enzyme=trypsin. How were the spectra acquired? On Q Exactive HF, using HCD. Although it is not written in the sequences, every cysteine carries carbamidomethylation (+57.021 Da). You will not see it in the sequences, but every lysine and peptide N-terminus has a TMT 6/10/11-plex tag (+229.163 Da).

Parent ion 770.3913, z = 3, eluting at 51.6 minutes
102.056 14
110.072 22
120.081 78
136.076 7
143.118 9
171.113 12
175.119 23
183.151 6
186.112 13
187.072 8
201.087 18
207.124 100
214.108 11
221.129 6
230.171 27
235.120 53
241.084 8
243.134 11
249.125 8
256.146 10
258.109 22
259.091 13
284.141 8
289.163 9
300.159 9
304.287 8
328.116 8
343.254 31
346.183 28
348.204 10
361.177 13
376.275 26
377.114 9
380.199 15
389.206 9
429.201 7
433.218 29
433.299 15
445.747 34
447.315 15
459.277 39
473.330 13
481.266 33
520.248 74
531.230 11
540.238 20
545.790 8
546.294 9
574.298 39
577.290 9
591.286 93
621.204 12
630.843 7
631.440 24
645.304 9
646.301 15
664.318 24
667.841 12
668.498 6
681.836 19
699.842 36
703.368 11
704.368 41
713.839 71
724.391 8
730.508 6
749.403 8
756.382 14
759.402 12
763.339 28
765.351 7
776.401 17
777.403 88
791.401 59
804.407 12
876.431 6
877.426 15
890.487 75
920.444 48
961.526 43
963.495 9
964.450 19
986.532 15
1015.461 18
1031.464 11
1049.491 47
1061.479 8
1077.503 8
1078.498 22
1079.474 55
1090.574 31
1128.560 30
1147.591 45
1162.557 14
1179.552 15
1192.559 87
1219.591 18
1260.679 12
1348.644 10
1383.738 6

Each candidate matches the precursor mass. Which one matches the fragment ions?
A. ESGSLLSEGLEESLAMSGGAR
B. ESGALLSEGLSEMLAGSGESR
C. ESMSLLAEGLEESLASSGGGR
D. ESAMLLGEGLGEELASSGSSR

Answer: C
Matches (b and y ions) = 1 for A, 3 for B, 21 for C and 2 for D.

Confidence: confident, 99%
Fragment assignments: 102.06 -> immonium E | 175.12 -> y1 | 230.17 -> whole tag | 258.11 -> internal AEG | 289.16 -> y3 | 346.18 -> y4 | 429.20 -> internal EGLE | 433.22 -> y5 | 520.25 -> y6 | 577.29 -> b3 | 591.29 -> y7 | 646.30 -> b4-H2O | 664.32 -> b4 | 704.37 -> y8 | 749.40 -> a5 | 759.40 -> b5-H2O | 777.40 -> b5 | 791.40 -> y9 | 890.49 -> b6 | 920.44 -> y10 | 961.53 -> b7 | 1031.46 -> y11-H2O | 1049.49 -> y11 | 1090.57 -> b8 | 1147.59 -> b9 | 1162.56 -> y12 | 1219.59 -> y13 | 1260.68 -> b10 | 1348.64 -> y14